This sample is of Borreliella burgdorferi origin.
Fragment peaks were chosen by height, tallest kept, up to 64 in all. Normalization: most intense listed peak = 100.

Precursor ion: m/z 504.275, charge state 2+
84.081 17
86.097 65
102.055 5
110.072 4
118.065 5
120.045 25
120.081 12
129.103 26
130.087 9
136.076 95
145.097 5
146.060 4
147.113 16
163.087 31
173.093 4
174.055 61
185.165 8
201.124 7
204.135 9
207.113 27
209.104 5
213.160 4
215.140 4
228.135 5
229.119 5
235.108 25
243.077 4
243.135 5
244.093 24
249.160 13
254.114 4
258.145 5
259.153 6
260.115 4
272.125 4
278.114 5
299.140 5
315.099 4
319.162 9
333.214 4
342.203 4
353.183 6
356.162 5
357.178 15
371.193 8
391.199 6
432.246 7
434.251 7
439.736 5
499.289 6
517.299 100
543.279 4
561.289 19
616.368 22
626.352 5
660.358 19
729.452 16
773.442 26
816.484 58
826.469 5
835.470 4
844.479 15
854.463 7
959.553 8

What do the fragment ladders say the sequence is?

For the precursor at m/z 504.275 in charge state 2+, the neutral mass is 1006.535 Da.

Starting from water plus a proton (19.018), the y series reads from the C-terminus:
y1 147.113: +128.095 = K
y2 204.135: +57.022 = G
y3 319.162: +115.027 = perhaps D
y4 432.246: +113.084 = L/I
y5 561.289: +129.043 = E
y6 660.358: +99.069 = V
y7 773.442: +113.084 = L/I
y8 844.479: +71.037 = A
Last y ion to MH+: 163.06 = Y

So far the sequence reads YALVEL<gap 115.027>GK, with masses in place of the unread parts. L is written for L/I.

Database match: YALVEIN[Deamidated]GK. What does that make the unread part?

115.027 Da is N[Deamidated], whose residues add up to 115.027.
Whole peptide: calculated 1006.534 Da, measured 1006.535.

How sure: confident
Labelled peaks: 136.076 -> immonium Y, 86.097 -> immonium L/I, 207.113 -> a2, 129.103 -> y1-H2O, 773.442 -> y7, 235.108 -> b2, 660.358 -> y6, 561.289 -> y5, 84.081 -> immonium K-NH3, 147.113 -> y1, 844.479 -> y8, 204.135 -> y2, 130.087 -> y1-NH3, 319.162 -> y3, 432.246 -> y4, 826.469 -> y8-H2O, 102.055 -> immonium E, 543.279 -> y5-H2O, 342.203 -> internal LVE